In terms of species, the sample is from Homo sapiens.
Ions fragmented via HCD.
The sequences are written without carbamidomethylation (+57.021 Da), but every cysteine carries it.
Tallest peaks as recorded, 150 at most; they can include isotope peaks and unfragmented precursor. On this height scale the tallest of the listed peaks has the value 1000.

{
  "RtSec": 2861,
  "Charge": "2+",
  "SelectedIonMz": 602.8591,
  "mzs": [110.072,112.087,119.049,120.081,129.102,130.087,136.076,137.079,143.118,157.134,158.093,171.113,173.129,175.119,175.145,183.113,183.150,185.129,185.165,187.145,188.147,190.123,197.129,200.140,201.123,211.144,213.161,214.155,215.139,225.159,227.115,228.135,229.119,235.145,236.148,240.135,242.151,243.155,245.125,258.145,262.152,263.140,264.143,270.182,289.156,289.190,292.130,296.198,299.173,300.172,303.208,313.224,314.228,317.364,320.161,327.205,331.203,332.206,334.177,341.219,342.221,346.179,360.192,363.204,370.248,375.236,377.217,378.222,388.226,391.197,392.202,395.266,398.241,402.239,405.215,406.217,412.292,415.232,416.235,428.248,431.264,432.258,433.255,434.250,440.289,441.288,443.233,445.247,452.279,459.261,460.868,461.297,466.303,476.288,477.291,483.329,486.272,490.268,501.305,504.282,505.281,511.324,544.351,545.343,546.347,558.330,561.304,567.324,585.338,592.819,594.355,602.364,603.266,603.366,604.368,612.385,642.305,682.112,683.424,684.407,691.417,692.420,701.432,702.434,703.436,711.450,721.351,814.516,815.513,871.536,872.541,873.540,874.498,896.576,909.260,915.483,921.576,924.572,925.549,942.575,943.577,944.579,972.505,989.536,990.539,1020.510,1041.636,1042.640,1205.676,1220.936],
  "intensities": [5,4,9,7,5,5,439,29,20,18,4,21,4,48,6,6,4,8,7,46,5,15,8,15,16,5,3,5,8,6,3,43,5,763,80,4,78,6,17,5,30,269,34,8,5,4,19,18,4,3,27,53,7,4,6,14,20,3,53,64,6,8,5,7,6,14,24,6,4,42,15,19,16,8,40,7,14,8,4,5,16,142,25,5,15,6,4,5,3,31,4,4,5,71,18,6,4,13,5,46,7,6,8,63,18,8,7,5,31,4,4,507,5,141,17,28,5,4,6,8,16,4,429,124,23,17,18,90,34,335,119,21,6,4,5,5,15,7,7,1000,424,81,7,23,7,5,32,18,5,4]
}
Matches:
  YVAGLVGIGLSR [0.99]
Mods: none | Formula: C55H93N15O15 | Theoretical neutral mass: 1203.6976 Da | Intensity explained: 77% | Bond coverage: 10 of 11 | From protein: Squalene synthase (FDFT1, P37268) | Location: 174-185 | Neutral mass: 1203.704 Da
Fragment assignments:
112.087,R-NH3 immonium
136.076,Y immonium
137.079,Y immonium iso1
143.118,internal VA-CO
158.093,y1-NH3
171.113,internal VA
173.129,internal LS-CO
175.119,y1
183.113,internal LS-H2O
185.165,internal LV-CO
201.123,internal LS
213.161,internal LV
228.135,internal VAG
235.145,a2
236.148,a2 iso1
240.135,internal GLS-H2O
242.151,internal AGL
243.155,internal AGL iso1
258.145,internal GLS
262.152,y2
263.140,b2
264.143,b2 iso1
270.182,internal GLV
327.205,internal GLVG
334.177,b3
341.219,internal VAGL
342.221,internal VAGL iso1
363.204,a4
375.236,y3
391.197,b4
392.202,b4 iso1
415.232,y4-NH3
416.235,y4-NH3 iso1
432.258,y4
476.288,a5
477.291,a5 iso1
486.272,b5-H2O
504.282,b5
505.281,b5 iso1
545.343,y5
546.347,y5 iso1
585.338,b6-H2O
683.424,y7-H2O
684.407,y7-NH3
701.432,y7
702.434,y7 iso1
703.436,y7 iso2
814.516,y8
815.513,y8 iso1
871.536,y9
872.541,y9 iso1
873.540,y9 iso2
924.572,y10-H2O
925.549,b10-H2O
942.575,y10
943.577,y10 iso1
944.579,y10 iso2
1041.636,y11
1042.640,y11 iso1